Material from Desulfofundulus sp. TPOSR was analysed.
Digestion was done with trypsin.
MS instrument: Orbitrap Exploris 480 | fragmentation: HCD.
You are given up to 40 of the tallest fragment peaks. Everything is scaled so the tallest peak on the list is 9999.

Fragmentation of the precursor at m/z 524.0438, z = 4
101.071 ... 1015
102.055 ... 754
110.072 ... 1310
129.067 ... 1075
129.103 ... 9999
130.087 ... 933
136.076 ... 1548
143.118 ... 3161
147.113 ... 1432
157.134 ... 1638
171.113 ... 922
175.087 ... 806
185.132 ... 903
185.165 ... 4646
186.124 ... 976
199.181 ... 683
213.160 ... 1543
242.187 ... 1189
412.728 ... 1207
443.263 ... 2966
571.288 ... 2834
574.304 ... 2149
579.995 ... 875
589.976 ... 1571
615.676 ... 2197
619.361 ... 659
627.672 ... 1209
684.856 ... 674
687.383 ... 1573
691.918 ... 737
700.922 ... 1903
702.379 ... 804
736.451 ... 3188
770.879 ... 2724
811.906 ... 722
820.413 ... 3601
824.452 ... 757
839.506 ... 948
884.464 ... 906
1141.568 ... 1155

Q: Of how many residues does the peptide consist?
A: It has 20 residues.

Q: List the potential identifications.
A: {"VLIKVGDNITTDHIMPAGAK": "very high, 99%"}

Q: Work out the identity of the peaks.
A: int. AG-CO = 101.071; H immonium = 110.072; int. AG = 129.067; y1-H2O = 129.103; y1-NH3 = 130.087; y1 = 147.113; a2 = 185.165; b2 = 213.160; int. IK = 242.187; y8++ = 412.728; y5 = 443.263; y11++ = 571.288; y6 = 574.304; y17+++ = 589.976; y18+++ = 627.672; y13++ = 684.856; y7 = 687.383; y15++ = 770.879; y16-NH3++ = 811.906; y16++ = 820.413; y8 = 824.452; b8 = 839.506; y17++ = 884.464; y11 = 1141.568

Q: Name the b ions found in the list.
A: b2 and b8.